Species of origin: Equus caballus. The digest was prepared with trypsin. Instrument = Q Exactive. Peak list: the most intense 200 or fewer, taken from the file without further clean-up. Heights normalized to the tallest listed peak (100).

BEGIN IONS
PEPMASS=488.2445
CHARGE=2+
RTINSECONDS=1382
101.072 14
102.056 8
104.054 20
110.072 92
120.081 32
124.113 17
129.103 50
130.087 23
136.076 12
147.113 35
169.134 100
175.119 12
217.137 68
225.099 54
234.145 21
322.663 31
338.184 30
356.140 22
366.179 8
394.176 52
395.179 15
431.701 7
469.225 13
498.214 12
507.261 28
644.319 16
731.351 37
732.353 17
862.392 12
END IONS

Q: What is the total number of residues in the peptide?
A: 8 residues long.

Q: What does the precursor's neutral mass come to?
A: It is 974.474 Da, since (m/z − 1.00728) × 2 gives that value.

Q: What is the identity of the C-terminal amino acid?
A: Lysine (K).

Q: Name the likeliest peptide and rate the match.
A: IMSHIC[Carbamidomethyl]SK (99%)

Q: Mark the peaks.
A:
104.054	immonium M
110.072	immonium H
129.103	y1-H2O
130.087	y1-NH3
147.113	y1
217.137	a2
225.099	int. SH
234.145	y2
322.663	y5²⁺
338.184	int. SHI
356.140	int. MSH
366.179	y6²⁺
394.176	y3
395.179	y3 iso1
431.701	y7²⁺
469.225	b4
498.214	int. SHIC[Carbamidomethyl]
507.261	y4
644.319	y5
731.351	y6
732.353	y6 iso1
862.392	y7

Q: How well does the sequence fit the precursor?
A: The m/z calculates to 488.2412, so the error is +6.9 ppm.

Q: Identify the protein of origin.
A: Afamin (AFM, F7B3I5), residues 284 to 291.

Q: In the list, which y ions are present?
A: y1, y2, y3, y4, y5, y6 and y7.

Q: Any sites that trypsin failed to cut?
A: No missed sites.